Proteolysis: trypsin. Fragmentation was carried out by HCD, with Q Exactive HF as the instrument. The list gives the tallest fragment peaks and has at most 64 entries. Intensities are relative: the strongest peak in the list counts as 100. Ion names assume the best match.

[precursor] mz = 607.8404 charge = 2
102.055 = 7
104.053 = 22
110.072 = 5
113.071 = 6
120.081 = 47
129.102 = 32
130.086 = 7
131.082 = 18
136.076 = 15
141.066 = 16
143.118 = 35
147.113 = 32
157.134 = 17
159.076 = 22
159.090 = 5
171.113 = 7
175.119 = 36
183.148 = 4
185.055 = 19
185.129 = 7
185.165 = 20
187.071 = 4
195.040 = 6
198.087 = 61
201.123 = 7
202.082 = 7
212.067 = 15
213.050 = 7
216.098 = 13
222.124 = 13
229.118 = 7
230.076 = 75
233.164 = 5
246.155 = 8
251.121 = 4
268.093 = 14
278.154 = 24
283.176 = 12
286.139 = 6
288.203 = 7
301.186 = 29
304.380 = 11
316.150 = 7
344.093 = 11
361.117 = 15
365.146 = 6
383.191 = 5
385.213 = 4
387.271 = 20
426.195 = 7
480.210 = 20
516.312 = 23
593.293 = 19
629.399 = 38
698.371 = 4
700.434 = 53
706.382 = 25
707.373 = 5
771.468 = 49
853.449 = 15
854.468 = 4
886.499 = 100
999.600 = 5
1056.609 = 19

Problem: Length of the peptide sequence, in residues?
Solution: A total of 12 residues.

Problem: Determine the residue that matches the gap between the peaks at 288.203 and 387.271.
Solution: Between the peaks lies a gap of 99.068, matching valine (V), for which the residue mass is 99.068.

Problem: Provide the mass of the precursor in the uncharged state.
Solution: Multiplying (m/z − 1.00728) by 2 gives a neutral mass of 1213.666 Da.

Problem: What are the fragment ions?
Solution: y1 (175.12), y2 (288.20), y3 (387.27), y4 (516.31), y5 (629.40), y6 (700.43), y7 (771.47), y8 (886.50), y10 (1056.61), b2 (159.08), b3 (216.10), b2-H2O (141.07), b3-H2O (198.09), b5-H2O (426.20), a2 (131.08), int(GL-CO) (143.12), int(AL-CO) (157.13), int(GL) (171.11), int(AL) (185.13), int(DA) (187.07), int(LD-CO) (201.12), int(LD) (229.12), int(GLD) (286.14), imm(E) (102.06)

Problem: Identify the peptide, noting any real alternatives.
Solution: GTGLDAALEVLR (prob. 99%)

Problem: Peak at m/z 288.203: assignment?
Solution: The peak at m/z 288.203 belongs to y2, i.e. the last 2 residues (LR), charge 1+.

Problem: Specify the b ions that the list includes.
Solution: b2 and b3.

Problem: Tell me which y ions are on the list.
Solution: y1, y2, y3, y4, y5, y6, y7, y8 and y10.